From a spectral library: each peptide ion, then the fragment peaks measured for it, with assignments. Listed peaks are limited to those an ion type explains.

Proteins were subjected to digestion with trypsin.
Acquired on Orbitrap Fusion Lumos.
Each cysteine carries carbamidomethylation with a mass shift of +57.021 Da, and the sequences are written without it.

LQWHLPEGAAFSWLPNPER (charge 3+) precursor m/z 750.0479
110.071 3 imm. H
120.080 18 imm. F
159.091 25 imm. W
175.119 7 y1
212.102 4 internal PN
223.154 2 internal HL-CO
235.107 2 internal FS
242.149 4 b2
246.124 2 internal SW-CO
251.151 1 internal HL
274.118 5 internal SW
296.149 1 internal WH-CO
324.145 2 internal WH
384.187 5 y3-NH3
401.213 8 y3
428.229 2 b3
437.230 3 internal WHL
498.230 2 y4-NH3
515.254 3 y4
537.290 1 a4
552.281 2 b10(2+)
565.290 9 b4
595.282 4 y5-NH3
612.308 100 y5
650.374 3 a5
660.829 2 b12-NH3(2+)
678.373 22 b5
725.394 19 y6
911.472 20 y7
998.508 12 y8
1032.518 13 b9
1103.550 8 b10
1145.570 5 y9
1319.640 2 b12-H2O
1320.656 4 b12-NH3
Confidence: almost certain

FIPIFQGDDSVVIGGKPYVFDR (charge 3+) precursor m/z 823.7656
120.081 30 imm. F
175.119 17 y1
183.149 60 internal IP-CO
186.123 6 internal GK
211.144 28 internal IP
233.164 40 a2
243.145 4 b2-H2O
261.159 16 b2
276.134 8 internal FQ
356.230 2 internal IGGK
358.212 13 b3
416.140 3 internal QGDD
437.213 6 y3
448.182 3 internal FQGD
486.270 8 internal PIFQ
536.284 3 y4
658.317 4 internal PIFQGD
779.373 3 y6-NH3
796.397 83 y6
924.497 5 y7
926.465 5 y17(2+)
981.515 10 y8
1038.533 100 y9
1151.618 64 y10
1250.686 48 y11
1349.760 6 y12
1436.788 5 y13
1551.804 4 y14
1666.841 4 y15
1723.857 34 y16
1833.918 3 y17-H2O
1834.901 22 y17-NH3
1998.985 55 y18
2209.123 27 y20
Confidence: almost certain

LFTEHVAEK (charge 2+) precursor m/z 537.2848
110.071 7 imm. H
120.081 44 imm. F
129.102 11 y1-H2O
130.086 8 y1-NH3
147.113 14 y1
221.129 3 internal FT-CO
233.164 56 a2
237.134 4 internal HV
249.123 3 internal FT
258.145 4 y2-H2O
261.159 18 b2
276.156 3 y2
292.163 3 y5(2+)
347.192 12 y3
362.208 2 b3
366.176 2 internal EHV
368.155 17 internal TEH
398.204 4 y7-H2O(2+)
437.212 4 internal EHVA
446.259 15 y4
467.224 16 internal TEHV
515.225 4 internal FTEH
583.319 21 y5
628.303 2 b5
694.352 2 y6-H2O
712.364 16 y6
727.374 2 b6
795.400 5 y7-H2O
813.407 100 y7
927.450 5 b8
942.463 9 y8-H2O
960.475 56 y8
Confidence: almost certain

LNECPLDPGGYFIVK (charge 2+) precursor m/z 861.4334
120.081 3 imm. F
129.102 2 y1-H2O
133.043 6 imm. C(cam)
147.113 6 y1
183.149 5 internal PL-CO
200.139 3 a2
211.107 7 b2-NH3
211.142 2 internal PL
212.103 3 internal PGG
226.082 3 internal NE-H2O
228.134 28 b2
244.094 8 internal NE
246.181 6 y2
262.085 2 internal EC-CO
290.080 8 internal EC
326.171 20 internal PLD
339.165 4 b3-H2O
340.149 9 b3-NH3
357.176 30 b3
359.265 4 y3
371.173 4 internal CPL
375.165 10 internal PGGY
386.112 3 internal NEC-H2O
404.122 9 internal NEC
486.200 6 internal CPLD
500.177 3 b4-NH3
506.334 8 y4
517.207 4 b4
522.233 25 internal PGGYF
537.267 2 internal PLDPGG
635.318 23 internal PGGYFI
669.396 2 y5
726.418 2 y6
783.443 3 y7
880.491 100 y8
995.516 13 y9
1108.598 4 y10
1205.653 32 y11
1365.691 3 y12
Confidence: almost certain

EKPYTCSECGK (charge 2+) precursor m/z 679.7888
129.102 54 y1-H2O
130.086 1 y1-NH3
133.042 1 imm. C(cam)
136.075 2 imm. Y
147.112 2 y1
204.134 4 y2
233.128 14 internal PY-CO
240.134 32 b2-H2O
258.144 2 b2
261.123 8 internal PY
262.086 2 internal TC
362.168 3 internal PYT
364.163 10 y3
377.113 1 internal CSE
475.196 1 y4-H2O
493.203 4 y4
522.196 1 internal PYTC
580.236 9 y5
723.236 1 y6-NH3
738.277 3 internal PYTCSE
740.269 13 y6
823.304 2 y7-H2O
841.315 32 y7
1004.376 20 y8
1083.420 12 y9-H2O
1101.430 100 y9
1229.526 3 y10
Confidence: almost certain